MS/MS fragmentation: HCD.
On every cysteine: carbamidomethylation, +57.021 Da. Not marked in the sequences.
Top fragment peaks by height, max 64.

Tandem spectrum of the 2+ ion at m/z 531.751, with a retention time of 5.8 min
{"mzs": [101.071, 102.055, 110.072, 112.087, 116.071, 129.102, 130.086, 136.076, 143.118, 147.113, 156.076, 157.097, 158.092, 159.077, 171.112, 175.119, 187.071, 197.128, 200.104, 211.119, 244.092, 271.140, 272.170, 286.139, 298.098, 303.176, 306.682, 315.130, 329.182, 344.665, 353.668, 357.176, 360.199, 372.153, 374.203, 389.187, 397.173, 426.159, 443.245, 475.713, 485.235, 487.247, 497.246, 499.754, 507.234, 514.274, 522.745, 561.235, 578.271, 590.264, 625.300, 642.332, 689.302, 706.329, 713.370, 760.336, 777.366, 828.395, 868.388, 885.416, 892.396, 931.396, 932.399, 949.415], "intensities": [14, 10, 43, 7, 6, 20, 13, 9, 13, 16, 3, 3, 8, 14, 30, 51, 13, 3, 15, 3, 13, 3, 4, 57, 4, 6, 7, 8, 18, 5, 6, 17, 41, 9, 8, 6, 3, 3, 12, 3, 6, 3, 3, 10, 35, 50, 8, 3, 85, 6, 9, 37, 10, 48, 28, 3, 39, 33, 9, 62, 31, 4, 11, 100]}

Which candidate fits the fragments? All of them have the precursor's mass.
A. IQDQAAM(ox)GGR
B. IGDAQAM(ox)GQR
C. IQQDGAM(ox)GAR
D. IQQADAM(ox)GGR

Pick B, IGDAQAM(ox)GQR.

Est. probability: 90%
Annotation: 949.42 is y9 | 578.27 is y5 | 885.42 is y9-CH4SO | 286.14 is b3 | 175.12 is y1 | 514.27 is y5-CH4SO | 706.33 is y6 | 360.20 is y3 | 777.37 is y7 | 642.33 is y6-CH4SO | 507.23 is y4 | 828.40 is y8-CH4SO | 892.40 is y8 | 171.11 is b2 | 713.37 is y7-CH4SO | 329.18 is a4 | 357.18 is b4 | 200.10 is AQ internal | 159.08 is DA-CO internal | 101.07 is imm. Q | 187.07 is DA internal | 244.09 is GDA internal | 143.12 is a2 | 689.30 is y6-NH3 | 499.75 is parent-CH4SO^2 | 372.15 is GDAQ internal | 315.13 is DAQ internal | 522.75 is parent-H2O^2 | 158.09 is y1-NH3 | 112.09 is imm. R-NH3 | 353.67 is y6^2 | 303.18 is y2 | 485.24 is b5 | 389.19 is y7^2 | 931.40 is y9-H2O | 760.34 is b8 | 271.14 is AQA internal